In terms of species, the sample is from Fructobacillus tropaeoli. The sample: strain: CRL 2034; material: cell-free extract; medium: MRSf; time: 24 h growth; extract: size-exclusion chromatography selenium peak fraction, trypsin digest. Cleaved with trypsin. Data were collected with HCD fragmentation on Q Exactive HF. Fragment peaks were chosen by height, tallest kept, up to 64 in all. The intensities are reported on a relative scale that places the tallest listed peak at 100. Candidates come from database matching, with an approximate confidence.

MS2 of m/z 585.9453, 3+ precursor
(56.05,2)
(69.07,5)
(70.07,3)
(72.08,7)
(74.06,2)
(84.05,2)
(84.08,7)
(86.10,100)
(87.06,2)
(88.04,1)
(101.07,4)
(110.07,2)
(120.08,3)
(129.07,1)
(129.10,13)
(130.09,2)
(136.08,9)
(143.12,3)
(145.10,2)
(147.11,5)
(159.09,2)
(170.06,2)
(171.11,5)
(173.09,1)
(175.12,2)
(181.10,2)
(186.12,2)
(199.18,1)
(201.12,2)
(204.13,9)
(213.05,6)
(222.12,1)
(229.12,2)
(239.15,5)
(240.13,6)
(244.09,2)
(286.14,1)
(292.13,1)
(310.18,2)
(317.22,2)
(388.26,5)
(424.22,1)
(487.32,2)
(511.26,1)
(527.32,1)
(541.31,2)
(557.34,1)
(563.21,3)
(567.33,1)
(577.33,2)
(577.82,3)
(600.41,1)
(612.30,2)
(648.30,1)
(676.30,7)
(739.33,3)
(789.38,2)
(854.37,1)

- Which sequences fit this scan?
  M[+15.9949]DKGDIIIDGGNSNYK
Conf.: firm

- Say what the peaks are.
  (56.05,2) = ?
(69.07,5) = ?
(70.07,3) = ?
(72.08,7) = ?
(74.06,2) = y(1)(2+)
(84.05,2) = ?
(84.08,7) = imm. K-NH3
(86.10,100) = imm. L/I
(87.06,2) = imm. N
(88.04,1) = imm. D
(101.07,4) = ?
(110.07,2) = ?
(120.08,3) = ?
(129.07,1) = ?
(129.10,13) = y(1)-H2O
(130.09,2) = y(1)-NH3
(136.08,9) = imm. Y
(143.12,3) = ?
(145.10,2) = ?
(147.11,5) = y(1)
(159.09,2) = ?
(170.06,2) = ?
(171.11,5) = ?
(173.09,1) = ?
(175.12,2) = ?
(181.10,2) = ?
(186.12,2) = int(KG)
(199.18,1) = ?
(201.12,2) = int(DI-CO)
(204.13,9) = ?
(213.05,6) = ?
(222.12,1) = ?
(229.12,2) = int(DI)
(239.15,5) = ?
(240.13,6) = ?
(244.09,2) = ?
(286.14,1) = int(GDI)
(292.13,1) = ?
(310.18,2) = y(2)
(317.22,2) = ?
(388.26,5) = ?
(424.22,1) = y(3)
(487.32,2) = ?
(511.26,1) = y(4)
(527.32,1) = ?
(541.31,2) = ?
(557.34,1) = ?
(563.21,3) = b(5)
(567.33,1) = ?
(577.33,2) = ?
(577.82,3) = ?
(600.41,1) = ?
(612.30,2) = b(6)-CH4SO
(648.30,1) = a(6)
(676.30,7) = b(6)
(739.33,3) = y(7)
(789.38,2) = b(7)
(854.37,1) = y(8)
Probably co-isolated: QKGEELVALGK (2+, m/z 586.34): 204.13 y(2), 317.22 y(3), 388.26 y(4), 487.32 y(5), 600.41 y(6)